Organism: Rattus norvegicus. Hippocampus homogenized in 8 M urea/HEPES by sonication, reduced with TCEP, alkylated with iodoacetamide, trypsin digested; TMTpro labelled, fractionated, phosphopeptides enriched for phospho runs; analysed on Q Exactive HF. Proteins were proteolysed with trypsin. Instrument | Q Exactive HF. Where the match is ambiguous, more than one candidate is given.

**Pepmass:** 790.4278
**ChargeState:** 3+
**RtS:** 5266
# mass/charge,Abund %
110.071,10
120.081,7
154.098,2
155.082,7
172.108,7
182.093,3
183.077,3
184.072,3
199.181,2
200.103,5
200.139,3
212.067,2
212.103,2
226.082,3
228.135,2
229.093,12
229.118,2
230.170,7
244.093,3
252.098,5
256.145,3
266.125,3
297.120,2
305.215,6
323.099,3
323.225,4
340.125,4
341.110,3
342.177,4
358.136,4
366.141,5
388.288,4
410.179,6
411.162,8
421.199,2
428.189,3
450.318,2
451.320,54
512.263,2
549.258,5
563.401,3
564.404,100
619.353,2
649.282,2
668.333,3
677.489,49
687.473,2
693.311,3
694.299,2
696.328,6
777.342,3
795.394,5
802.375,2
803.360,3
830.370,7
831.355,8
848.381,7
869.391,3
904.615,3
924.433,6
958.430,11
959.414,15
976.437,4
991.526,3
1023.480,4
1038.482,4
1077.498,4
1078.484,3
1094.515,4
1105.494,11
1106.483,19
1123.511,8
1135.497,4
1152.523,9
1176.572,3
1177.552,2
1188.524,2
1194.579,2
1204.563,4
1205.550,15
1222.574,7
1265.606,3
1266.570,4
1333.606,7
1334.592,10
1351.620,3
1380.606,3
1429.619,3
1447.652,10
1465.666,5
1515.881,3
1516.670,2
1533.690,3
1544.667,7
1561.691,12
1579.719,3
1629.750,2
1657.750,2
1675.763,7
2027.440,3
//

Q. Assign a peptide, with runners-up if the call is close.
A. QAGGNPWHQFVENNLILK(+304.21), probability 99%

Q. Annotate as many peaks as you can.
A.
564.40: y2
451.32: y1
677.49: y3
1106.48: b10-NH3
1205.55: b11-NH3
959.41: b9-NH3
229.09: int NN
1561.69: b14-H2O
1105.49: b10-H2O
958.43: b9-H2O
1447.65: b13-H2O
1334.59: b12-NH3
110.07: imm(H)
411.16: b5-NH3
1123.51: b10
831.36: b8-NH3
120.08: imm(F)
172.11: a2
1222.57: b11
1675.76: b15-NH3
848.38: b8
1333.61: b12-H2O
830.37: b8-H2O
410.18: b5-H2O
305.22: whole tag
696.33: int PWHQF
795.39: int PWHQFV
200.10: b2
549.26: int PWHQ
1465.67: b13
976.44: b9
340.13: int ENN-H2O
342.18: int NNL
1204.56: b11-H2O
358.14: int ENN
244.09: int EN
266.13: int HQ
428.19: b5
226.08: int EN-H2O
1351.62: b12
182.09: b2-H2O
183.08: b2-NH3
200.14: int NL-CO
904.62: y5
693.31: b7-H2O
421.20: int PWH
694.30: b7-NH3
297.12: b4-NH3
229.12: int VE
1194.58: a11
512.26: int HQFV
212.10: int NP
228.14: int NL